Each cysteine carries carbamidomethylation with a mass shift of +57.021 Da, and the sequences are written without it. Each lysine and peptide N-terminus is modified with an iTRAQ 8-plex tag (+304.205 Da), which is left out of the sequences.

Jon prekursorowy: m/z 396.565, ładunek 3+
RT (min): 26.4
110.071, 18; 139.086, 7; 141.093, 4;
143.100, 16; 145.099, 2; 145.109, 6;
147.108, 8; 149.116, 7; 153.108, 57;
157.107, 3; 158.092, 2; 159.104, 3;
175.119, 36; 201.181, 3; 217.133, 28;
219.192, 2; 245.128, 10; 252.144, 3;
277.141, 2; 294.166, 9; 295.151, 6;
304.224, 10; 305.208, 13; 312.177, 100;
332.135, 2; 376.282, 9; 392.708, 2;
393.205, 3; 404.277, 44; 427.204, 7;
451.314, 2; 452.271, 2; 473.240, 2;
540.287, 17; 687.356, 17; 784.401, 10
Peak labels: 175.119 = y(1), 312.177 = y(2), 427.204 = y(3), 540.287 = y(4), 687.356 = y(5), 784.401 = y(6), 392.708 = y(6) 2+, 404.277 = b(1), 157.107 = y(1)-H2O, 158.092 = y(1)-NH3, 294.166 = y(2)-H2O, 295.151 = y(2)-NH3, 376.282 = a(1), 217.133 = int(PF-CO), 245.128 = int(PF), 473.240 = int(PFLD), 110.071 = H immonium
Peptide call: VPFLDHR - secure
PTMs: only the fixed ones; Elemental formula: C48[13C]7H86N15[15N]O13; Monoisotopic mass: 1186.6765 Da; Backbone bonds with an ion: 6 of 6

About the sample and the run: The protease here was trypsin. Note that the instrument was Q Exactive.